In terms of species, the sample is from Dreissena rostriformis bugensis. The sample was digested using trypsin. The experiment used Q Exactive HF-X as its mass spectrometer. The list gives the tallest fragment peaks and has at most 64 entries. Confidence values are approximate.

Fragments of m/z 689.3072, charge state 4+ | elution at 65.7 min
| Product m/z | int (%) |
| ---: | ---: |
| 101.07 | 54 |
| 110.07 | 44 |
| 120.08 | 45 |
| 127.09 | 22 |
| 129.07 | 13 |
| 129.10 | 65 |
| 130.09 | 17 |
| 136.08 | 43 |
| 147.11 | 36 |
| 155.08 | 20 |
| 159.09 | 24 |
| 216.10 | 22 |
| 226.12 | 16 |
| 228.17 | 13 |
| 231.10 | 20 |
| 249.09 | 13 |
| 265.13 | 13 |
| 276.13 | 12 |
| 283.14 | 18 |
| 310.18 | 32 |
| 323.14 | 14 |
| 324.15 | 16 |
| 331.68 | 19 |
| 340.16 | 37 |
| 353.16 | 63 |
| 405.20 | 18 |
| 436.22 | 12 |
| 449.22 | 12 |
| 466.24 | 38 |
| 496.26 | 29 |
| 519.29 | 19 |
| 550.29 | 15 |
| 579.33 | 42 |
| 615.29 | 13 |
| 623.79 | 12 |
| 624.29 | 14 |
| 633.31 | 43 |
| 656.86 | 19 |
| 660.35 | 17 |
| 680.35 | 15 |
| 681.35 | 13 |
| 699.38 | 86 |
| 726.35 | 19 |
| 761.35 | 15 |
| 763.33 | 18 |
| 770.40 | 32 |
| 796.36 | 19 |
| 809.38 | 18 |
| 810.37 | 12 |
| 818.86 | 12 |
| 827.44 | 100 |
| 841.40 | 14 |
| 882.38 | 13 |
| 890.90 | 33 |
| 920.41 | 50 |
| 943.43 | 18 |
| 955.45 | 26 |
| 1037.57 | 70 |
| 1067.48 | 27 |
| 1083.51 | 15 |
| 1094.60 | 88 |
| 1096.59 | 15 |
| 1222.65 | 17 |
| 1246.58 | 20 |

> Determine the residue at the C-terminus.
Residue: lysine (K).

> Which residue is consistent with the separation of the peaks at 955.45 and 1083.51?
It works out to 128.06, which fits glutamine (Q) (residue mass 128.06).

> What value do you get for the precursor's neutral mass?
By the relation M = (m/z − 1.00728) × 4, M is 2753.200 Da.

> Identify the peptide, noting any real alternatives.
TNHIIM[Oxidation]TM[Oxidation]GSDFQYQNAHHWYK [99%]

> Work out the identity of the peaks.
* 101.07 = imm(Q)
* 110.07 = imm(H)
* 120.08 = imm(F)
* 129.10 = y1-H2O
* 130.09 = y1-NH3
* 136.08 = imm(Y)
* 147.11 = y1
* 159.09 = imm(W)
* 216.10 = b2
* 249.09 = internal M[Oxidation]T
* 276.13 = internal FQ
* 310.18 = y2
* 324.15 = internal HW
* 353.16 = b3
* 405.20 = b7-H2O++
* 449.22 = b4-NH3
* 466.24 = b4
* 496.26 = y3
* 579.33 = b5
* 623.79 = y9++
* 624.29 = y9++ M+1
* 633.31 = y4
* 726.35 = b6
* 761.35 = y11++
* 818.86 = y12++
* 841.40 = y6
* 882.38 = y14-NH3++
* 890.90 = y14++
* 955.45 = y7
* 1083.51 = y8
* 1246.58 = y9

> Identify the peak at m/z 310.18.
m/z 310.18 corresponds to y2, i.e. the last 2 residues (YK), charge 1+.

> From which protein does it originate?
alpha-mannosidase (DPMN_035724, A0A9D4M9P2, Dreissena polymorpha), residues 602 to 623.